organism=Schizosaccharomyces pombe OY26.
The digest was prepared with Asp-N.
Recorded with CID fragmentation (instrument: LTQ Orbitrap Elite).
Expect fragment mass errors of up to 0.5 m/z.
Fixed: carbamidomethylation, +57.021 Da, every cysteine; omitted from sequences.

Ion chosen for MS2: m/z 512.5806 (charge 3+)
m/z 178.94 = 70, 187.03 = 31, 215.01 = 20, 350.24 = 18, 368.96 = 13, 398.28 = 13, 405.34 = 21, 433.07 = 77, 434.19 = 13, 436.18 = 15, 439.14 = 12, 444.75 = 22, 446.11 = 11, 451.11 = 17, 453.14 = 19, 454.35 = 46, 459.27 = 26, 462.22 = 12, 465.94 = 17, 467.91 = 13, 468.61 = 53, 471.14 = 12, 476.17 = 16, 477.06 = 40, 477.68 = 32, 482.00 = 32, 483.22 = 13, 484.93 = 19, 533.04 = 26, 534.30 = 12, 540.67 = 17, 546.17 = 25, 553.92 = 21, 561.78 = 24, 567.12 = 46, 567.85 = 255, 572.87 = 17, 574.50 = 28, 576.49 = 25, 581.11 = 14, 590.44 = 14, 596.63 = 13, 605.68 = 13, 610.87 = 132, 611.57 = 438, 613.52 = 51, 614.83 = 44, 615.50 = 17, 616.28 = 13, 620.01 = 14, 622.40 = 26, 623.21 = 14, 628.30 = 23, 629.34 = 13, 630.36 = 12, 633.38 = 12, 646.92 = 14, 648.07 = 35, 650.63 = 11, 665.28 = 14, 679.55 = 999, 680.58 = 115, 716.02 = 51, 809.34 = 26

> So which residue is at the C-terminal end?
C = cysteine.

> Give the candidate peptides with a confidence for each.
DRVQEVPHEGPIC (98%)

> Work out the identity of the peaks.
178.94 → y1
809.34 → y7
405.34 → y7^2+
628.30 → b5
679.55 → b12^2+

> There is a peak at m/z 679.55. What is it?
The ion observed at m/z 679.55 is b12^2+. It represents the first 12 residues (DRVQEVPHEGPI), charge 2+.

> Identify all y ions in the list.
y1 and y7.